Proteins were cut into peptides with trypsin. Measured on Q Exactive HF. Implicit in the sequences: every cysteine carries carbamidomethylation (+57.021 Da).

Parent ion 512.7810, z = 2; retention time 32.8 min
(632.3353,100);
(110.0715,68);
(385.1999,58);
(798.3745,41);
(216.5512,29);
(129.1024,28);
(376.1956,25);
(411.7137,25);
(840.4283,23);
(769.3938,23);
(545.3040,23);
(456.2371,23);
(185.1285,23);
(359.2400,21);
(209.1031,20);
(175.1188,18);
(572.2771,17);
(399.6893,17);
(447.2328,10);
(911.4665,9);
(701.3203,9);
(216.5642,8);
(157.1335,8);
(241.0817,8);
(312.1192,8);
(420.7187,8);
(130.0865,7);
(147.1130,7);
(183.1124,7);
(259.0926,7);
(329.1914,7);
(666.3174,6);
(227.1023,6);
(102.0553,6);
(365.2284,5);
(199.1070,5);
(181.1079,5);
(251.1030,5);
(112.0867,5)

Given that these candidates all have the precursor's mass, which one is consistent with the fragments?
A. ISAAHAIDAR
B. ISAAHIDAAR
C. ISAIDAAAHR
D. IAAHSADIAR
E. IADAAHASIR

Choice D, IAAHSADIAR. Matched b and y fragment ions: 4 for A, 4 for B, 3 for C, 12 for D and 6 for E.

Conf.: very strong
Fragment assignments: 110.0715 [immonium H], 112.0867 [immonium R-NH3], 157.1335 [a2], 175.1188 [y1], 181.1079 [internal AH-CO], 185.1285 [b2], 209.1031 [internal AH], 359.2400 [y3], 376.1956 [y7-H2O++], 385.1999 [y7++], 411.7137 [y8-H2O++], 420.7187 [y8++], 447.2328 [y9-H2O++], 456.2371 [y9++], 545.3040 [y5], 632.3353 [y6], 666.3174 [b7], 769.3938 [y7], 840.4283 [y8], 911.4665 [y9]